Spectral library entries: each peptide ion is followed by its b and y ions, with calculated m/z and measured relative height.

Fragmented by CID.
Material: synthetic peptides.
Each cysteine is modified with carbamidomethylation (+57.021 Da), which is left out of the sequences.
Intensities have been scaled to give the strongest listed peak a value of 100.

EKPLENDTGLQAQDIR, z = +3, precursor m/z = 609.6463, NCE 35
175.119 : 3% [y1]
202.119 : 2% [y3 2+]
258.145 : 5% [b2]
288.203 : 48% [y2]
299.166 : 11% [b5 2+]
301.666 : 15% [y5 2+]
355.198 : 10% [b3]
365.696 : 11% [y6 2+]
403.230 : 18% [y3]
413.701 : 5% [b7 2+]
422.238 : 8% [y7 2+]
450.749 : 8% [y8 2+]
464.225 : 7% [b8 2+]
468.282 : 8% [b4]
492.735 : 8% [b9 2+]
501.272 : 10% [y9 2+]
531.289 : 49% [y4]
549.277 : 39% [b10 2+]
558.786 : 7% [y10 2+]
597.324 : 59% [b5]
602.326 : 90% [y5]
648.825 : 31% [b12 2+]
680.329 : 2% [y12 2+]
711.367 : 5% [b6]
712.854 : 10% [b13 2+]
730.384 : 100% [y6]
770.368 : 72% [b14 2+]
785.397 : 41% [y14 2+]
826.394 : 10% [b7]
843.468 : 5% [y7]
849.444 : 3% [y15 2+]
900.490 : 10% [y8]
927.442 : 10% [b8]
984.463 : 8% [b9]
1097.547 : 11% [b10]
1225.606 : 2% [b11]

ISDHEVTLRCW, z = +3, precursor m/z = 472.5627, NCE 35
201.123 : 5% [b2]
205.097 : 11% [y1]
291.630 : 1% [b5 2+]
316.150 : 1% [b3]
317.660 : 4% [y4 2+]
341.164 : 9% [b6 2+]
365.128 : 22% [y2]
368.184 : 18% [y5 2+]
391.688 : 8% [b7 2+]
417.718 : 7% [y6 2+]
448.230 : 9% [b8 2+]
453.209 : 16% [b4]
482.239 : 2% [y7 2+]
521.229 : 21% [y3]
526.280 : 8% [b9 2+]
550.769 : 9% [y8 2+]
582.252 : 5% [b5]
606.296 : 43% [b10 2+]
608.282 : 30% [y9 2+]
634.313 : 28% [y4]
651.798 : 100% [y10 2+]
681.320 : 9% [b6]
735.361 : 24% [y5]
782.368 : 7% [b7]
834.429 : 3% [y6]
963.472 : 1% [y7]

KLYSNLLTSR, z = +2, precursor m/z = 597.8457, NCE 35
242.186 : 6% [b2]
262.151 : 2% [y2]
303.666 : 3% [b5 2+]
363.199 : 11% [y3]
405.250 : 5% [b3]
476.283 : 16% [y4]
477.256 : 4% [y8 2+]
492.282 : 2% [b4]
533.798 : 2% [y9 2+]
589.367 : 67% [y5]
703.410 : 13% [y6]
719.409 : 4% [b6]
790.442 : 40% [y7]
832.493 : 7% [b7]
933.540 : 2% [b8]
953.505 : 100% [y8]
1020.572 : 2% [b9]
1066.589 : 56% [y9]

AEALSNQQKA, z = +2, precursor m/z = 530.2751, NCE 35
201.087 : 53% [b2]
218.150 : 20% [y2]
272.124 : 44% [b3]
346.208 : 27% [y3]
385.208 : 43% [b4]
394.717 : 6% [y7 2+]
430.235 : 90% [y8 2+]
472.240 : 28% [b5]
474.267 : 12% [y4]
485.751 : 100% [b9 2+]
494.757 : 20% [y9 2+]
586.283 : 28% [b6]
588.310 : 29% [y5]
675.342 : 74% [y6]
714.342 : 8% [b7]
788.426 : 28% [y7]
842.400 : 35% [b8]
859.463 : 40% [y8]
970.495 : 2% [b9]

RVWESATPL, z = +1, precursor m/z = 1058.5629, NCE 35
442.256 : 14% [b3]
488.271 : 6% [y5]
571.299 : 100% [b4]
658.331 : 33% [b5]
729.368 : 41% [b6]
803.393 : 5% [y7]
830.416 : 90% [b7]
927.468 : 30% [b8]

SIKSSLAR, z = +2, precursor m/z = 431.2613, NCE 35
175.119 : 8% [y1]
201.123 : 8% [b2]
246.156 : 5% [y2]
329.218 : 4% [b3]
331.203 : 100% [y6 2+]
344.205 : 2% [b7 2+]
359.240 : 6% [y3]
387.745 : 9% [y7 2+]
416.250 : 15% [b4]
446.272 : 18% [y4]
503.282 : 2% [b5]
533.304 : 93% [y5]
616.366 : 12% [b6]
661.399 : 55% [y6]
687.404 : 5% [b7]

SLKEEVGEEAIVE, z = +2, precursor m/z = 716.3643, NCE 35
247.129 : 23% [y2]
329.218 : 3% [b3]
360.213 : 4% [y3]
431.250 : 4% [y4]
458.261 : 3% [b4]
501.243 : 3% [b9 2+]
536.761 : 17% [b10 2+]
560.293 : 12% [y5]
587.304 : 15% [b5]
593.304 : 62% [b11 2+]
616.306 : 4% [y11 2+]
642.838 : 86% [b12 2+]
672.848 : 4% [y12 2+]
686.372 : 43% [b6]
689.335 : 3% [y6]
743.393 : 4% [b7]
746.357 : 20% [y7]
845.425 : 11% [y8]
872.436 : 28% [b8]
974.468 : 3% [y9]
1001.479 : 13% [b9]
1072.516 : 26% [b10]
1103.510 : 7% [y10]
1185.600 : 100% [b11]
1231.605 : 4% [y11]
1284.668 : 13% [b12]

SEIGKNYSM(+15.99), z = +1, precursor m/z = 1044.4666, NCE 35
330.166 : 5% [b3]
387.187 : 10% [b4]
515.282 : 29% [b5]
530.192 : 6% [y4]
629.325 : 51% [b6]
658.286 : 13% [y5]
715.308 : 66% [y6]
792.389 : 100% [b7]
828.392 : 79% [y7]
879.421 : 71% [b8]